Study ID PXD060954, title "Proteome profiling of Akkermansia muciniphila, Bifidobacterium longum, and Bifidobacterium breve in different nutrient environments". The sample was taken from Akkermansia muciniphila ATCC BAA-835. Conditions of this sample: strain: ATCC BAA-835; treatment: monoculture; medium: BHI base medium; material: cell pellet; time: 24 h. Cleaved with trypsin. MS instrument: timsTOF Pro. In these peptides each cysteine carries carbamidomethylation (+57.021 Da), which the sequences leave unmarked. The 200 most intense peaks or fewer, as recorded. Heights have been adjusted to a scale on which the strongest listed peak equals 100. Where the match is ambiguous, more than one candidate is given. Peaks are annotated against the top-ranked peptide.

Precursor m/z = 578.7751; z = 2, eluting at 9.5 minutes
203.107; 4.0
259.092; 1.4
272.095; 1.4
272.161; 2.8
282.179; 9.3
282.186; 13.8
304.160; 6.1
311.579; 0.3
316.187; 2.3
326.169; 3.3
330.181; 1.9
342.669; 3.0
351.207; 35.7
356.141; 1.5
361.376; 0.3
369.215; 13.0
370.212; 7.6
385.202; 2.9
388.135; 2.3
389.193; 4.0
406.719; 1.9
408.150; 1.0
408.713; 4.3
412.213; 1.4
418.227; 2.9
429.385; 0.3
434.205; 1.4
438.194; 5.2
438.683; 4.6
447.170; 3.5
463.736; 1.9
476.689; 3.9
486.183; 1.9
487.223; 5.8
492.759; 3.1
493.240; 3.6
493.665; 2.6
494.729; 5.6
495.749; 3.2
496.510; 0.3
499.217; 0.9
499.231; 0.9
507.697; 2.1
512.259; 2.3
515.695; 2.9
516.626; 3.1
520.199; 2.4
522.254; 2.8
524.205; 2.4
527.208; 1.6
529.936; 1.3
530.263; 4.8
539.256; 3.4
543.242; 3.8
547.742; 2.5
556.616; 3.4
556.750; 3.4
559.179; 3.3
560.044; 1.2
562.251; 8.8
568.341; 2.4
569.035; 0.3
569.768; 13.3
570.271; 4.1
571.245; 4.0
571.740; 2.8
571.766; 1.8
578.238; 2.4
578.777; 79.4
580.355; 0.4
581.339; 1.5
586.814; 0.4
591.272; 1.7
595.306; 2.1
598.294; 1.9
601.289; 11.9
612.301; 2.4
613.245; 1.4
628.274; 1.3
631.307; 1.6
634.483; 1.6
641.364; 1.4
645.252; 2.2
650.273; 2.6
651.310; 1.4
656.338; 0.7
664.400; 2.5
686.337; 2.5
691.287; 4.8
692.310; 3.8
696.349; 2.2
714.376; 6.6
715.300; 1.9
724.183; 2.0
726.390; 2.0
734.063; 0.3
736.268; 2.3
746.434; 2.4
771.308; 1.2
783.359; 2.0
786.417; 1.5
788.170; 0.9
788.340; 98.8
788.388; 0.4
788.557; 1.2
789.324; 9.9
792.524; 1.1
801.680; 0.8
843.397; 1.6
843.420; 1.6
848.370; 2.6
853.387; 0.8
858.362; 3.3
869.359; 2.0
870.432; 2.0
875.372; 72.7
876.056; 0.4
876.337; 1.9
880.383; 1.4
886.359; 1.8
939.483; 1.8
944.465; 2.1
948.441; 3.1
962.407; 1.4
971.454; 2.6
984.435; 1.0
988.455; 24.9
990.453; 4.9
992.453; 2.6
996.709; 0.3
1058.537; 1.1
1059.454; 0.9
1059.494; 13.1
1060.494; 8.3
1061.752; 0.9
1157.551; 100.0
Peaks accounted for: 259.092 (int EE); 272.161 (int ALS); 282.179 (b3); 304.160 (y2); 356.141 (int PEE); 369.215 (b4); 388.135 (int EEE); 438.194 (y7++); 494.729 (y8++); 562.251 (y4); 569.768 (parent-H2O++); 570.271 (parent-H2O++ isotope); 578.777 (parent++); 595.306 (b6); 691.287 (y5); 771.308 (y6-NH3); 788.340 (y6); 853.387 (b8); 875.372 (y7); 988.455 (y8); 1059.494 (y9); 1060.494 (y9 isotope)
Putative IDs: {"PALSPEEEER": "99%"}
Mods: none
Formula: C48H77N13O20
Calculated mass: 1155.5408 Da
Error: -4.4 ppm
Intensity explained: 48%
Bonds covered: 7 of 9
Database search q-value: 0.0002
From protein: Transcriptional regulator, TetR family (Amuc_0377, B2UNA4)
Precursor neutral mass: 1155.536 Da
Residues whose order the peaks leave open: E9-R10